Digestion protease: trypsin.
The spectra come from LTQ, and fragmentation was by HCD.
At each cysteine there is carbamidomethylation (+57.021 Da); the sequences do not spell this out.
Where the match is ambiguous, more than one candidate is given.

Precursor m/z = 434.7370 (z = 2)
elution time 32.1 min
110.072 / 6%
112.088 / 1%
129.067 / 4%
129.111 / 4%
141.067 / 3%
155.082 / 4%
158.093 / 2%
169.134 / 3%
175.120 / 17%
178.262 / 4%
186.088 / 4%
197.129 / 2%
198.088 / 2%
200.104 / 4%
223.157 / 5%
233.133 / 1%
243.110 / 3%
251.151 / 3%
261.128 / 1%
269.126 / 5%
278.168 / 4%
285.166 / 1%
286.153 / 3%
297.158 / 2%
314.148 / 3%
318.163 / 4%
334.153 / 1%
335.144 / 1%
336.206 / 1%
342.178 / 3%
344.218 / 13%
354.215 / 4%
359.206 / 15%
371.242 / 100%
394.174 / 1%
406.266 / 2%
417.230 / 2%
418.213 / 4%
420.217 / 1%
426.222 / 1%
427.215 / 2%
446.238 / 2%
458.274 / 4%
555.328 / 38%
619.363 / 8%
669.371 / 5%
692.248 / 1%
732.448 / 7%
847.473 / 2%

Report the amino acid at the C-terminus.
R, arginine.

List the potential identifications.
* AGANPVPSR [0.99]

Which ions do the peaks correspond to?
112.09 imm R-NH3, 129.07 b2, 158.09 y1-NH3, 175.12 y1, 200.10 b3, 243.11 int(GAN), 278.17 y5 2+, 286.15 a4, 314.15 b4, 342.18 y3-NH3, 359.21 y3, 394.17 b5-NH3, 426.22 p-NH3 2+, 458.27 y4, 555.33 y5, 669.37 y6

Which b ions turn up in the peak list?
b2, b3 and b4.

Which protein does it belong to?
Cytochrome c oxidase subunit 2 (ctaC, Q2KBM3), residues 74 to 82.